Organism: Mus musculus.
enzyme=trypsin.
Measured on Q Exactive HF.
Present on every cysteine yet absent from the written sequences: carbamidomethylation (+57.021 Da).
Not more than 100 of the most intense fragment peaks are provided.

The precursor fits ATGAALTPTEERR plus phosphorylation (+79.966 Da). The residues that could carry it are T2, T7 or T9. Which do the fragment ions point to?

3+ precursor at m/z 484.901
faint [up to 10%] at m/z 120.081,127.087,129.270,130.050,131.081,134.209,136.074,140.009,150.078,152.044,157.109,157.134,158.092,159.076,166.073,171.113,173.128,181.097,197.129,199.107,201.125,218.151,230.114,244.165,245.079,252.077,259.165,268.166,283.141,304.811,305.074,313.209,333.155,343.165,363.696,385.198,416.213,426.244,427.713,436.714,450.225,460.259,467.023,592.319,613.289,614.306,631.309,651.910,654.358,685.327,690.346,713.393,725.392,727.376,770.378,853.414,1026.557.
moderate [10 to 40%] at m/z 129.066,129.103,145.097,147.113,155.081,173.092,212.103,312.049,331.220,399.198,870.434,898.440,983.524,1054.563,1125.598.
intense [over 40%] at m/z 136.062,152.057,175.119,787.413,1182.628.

ATGAALT[Phospho]PTEERR, modified at T7. The assignment to T7 agrees with y5 at 690.346 and y6 at 787.413, while the assignment to T9 does not. Localization to T7 is in line with b2 at 173.092 and b3 at 230.114; localization to T2 is not.

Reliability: 0.99
Annotated peaks:
| m/z | ion |
|---|---|
| 175.119 | y1 |
| 331.220 | y2 |
| 460.259 | y3 |
| 690.346 | y5 |
| 787.413 | y6 |
| 173.092 | b2 |
| 230.114 | b3 |
| 157.109 | y1-H2O |
| 158.092 | y1-NH3 |
| 313.209 | y2-H2O |
| 770.378 | y6-NH3 |
| 385.198 | y6-H2O++ |
| 870.434 | y7-H3PO4 |
| 983.524 | y8-H3PO4 |
| 1054.563 | y9-H3PO4 |
| 1125.598 | y10-H3PO4 |
| 1182.628 | y11-H3PO4 |
| 155.081 | b2-H2O |
| 212.103 | b3-H2O |
| 283.141 | b4-H2O |
| 145.097 | a2 |
| 129.066 | GA internal |
| 131.081 | TG-CO internal |
| 159.076 | TG internal |
| 171.113 | PT-CO internal |
| 181.097 | PT-H2O internal |
| 199.107 | PT internal |